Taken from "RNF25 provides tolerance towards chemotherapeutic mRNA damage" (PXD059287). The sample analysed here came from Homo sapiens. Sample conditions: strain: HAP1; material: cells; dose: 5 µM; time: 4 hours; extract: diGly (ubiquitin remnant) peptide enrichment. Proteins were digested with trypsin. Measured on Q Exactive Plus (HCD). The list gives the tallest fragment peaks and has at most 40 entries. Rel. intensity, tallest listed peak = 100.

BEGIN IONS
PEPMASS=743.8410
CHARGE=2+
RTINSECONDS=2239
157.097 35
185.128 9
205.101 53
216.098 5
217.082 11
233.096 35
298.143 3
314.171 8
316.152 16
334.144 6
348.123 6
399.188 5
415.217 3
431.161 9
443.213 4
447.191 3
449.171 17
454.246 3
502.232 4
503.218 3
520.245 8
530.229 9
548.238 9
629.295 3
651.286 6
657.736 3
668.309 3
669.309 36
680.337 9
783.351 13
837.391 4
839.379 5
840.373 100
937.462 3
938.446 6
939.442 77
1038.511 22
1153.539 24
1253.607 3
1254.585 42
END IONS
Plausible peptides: {"TMTDVVGNPEEER[+10.0083]": "99%"}
Modified residues: a heavy SILAC label on R13
Formula: C53[13C]6H97N13[15N]4O25S
Monoisotopic mass: 1485.6645 Da
Precursor mass error: +2.0 ppm
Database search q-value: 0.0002
Protein: SWI/SNF-related matrix-associated actin-dependent regulator of chromatin subfamily D member 1 (SMARCD1, Q96GM5)
Species: Homo sapiens
Order taken from the database: T1-M2, P9-E10
Fragment matches: [(185.128, "y1"), (314.171, "y2"), (443.213, "y3"), (669.309, "y5"), (783.351, "y6"), (840.373, "y7"), (939.442, "y8"), (1038.511, "y9"), (1153.539, "y10"), (1254.585, "y11"), (233.096, "b2"), (334.144, "b3"), (449.171, "b4"), (548.238, "b5"), (431.161, "b4-18"), (530.229, "b5-18"), (629.295, "b6-18"), (205.101, "a2"), (520.245, "a5"), (157.097, "internal VG"), (217.082, "internal TD"), (298.143, "internal TDV-18"), (316.152, "internal TDV"), (348.123, "internal MTD"), (415.217, "internal TDVV"), (447.191, "internal MTDV")]